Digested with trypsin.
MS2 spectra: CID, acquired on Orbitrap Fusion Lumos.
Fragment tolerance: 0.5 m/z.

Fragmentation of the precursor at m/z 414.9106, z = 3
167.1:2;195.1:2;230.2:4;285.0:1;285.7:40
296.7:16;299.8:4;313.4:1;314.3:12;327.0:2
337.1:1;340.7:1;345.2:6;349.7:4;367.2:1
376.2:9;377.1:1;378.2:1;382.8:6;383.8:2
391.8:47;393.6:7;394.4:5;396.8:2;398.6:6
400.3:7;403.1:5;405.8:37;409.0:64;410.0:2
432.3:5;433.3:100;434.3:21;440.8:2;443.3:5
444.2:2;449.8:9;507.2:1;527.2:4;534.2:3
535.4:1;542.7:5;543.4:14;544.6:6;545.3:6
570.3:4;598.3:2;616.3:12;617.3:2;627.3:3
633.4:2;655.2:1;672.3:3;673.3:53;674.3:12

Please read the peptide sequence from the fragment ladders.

Precursor at m/z 414.9106 and 3+, hence neutral mass 1241.710 Da.

The y ions, taken from the C-terminus, build up from water plus a proton (19.018):
y1 376.2: +357.2 = K(+229.16)
y2 433.3: +57.1 = G
y3 570.3: +137.0 = H
y4 627.3: +57.0 = G
Subtract the last y ion from the whole peptide (MH+): 615.4 = an unresolved gap

We read the b series from the N-terminus, starting from a proton (1.007):
b1 345.2: +344.2 = D with the terminal +229.16
b3 545.3: +200.1 = possibly A + E, or L/I + S, or T + V
b4 616.3: +71.0 = A
b5 673.3: +57.0 = G
From the last b ion to the whole peptide (MH+, less water): 551.4 = an unresolved gap

The steps fix (tmt)-D<200.1>AGHGK(tmt), where a mass stands for residues that they leave open.

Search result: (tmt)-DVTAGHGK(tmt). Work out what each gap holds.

The gap of 200.1 is VT, calculated 200.116.
Its calculated mass is 1241.713 Da, and the precursor gives 1241.710.

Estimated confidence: 0.99
Peak identities: 376.2 y1 | 433.3 y2 | 570.3 y3 | 285.7 y3(2+) | 627.3 y4 | 314.3 y4(2+) | 349.7 y5(2+) | 400.3 y6(2+) | 449.8 y7(2+) | 345.2 b1 | 545.3 b3 | 616.3 b4 | 673.3 b5 | 405.8 b6(2+) | 598.3 b4-H2O | 409.0 precursor-H2O(3+) | 377.1 y1 13C | 617.3 b4 13C | 674.3 b5 13C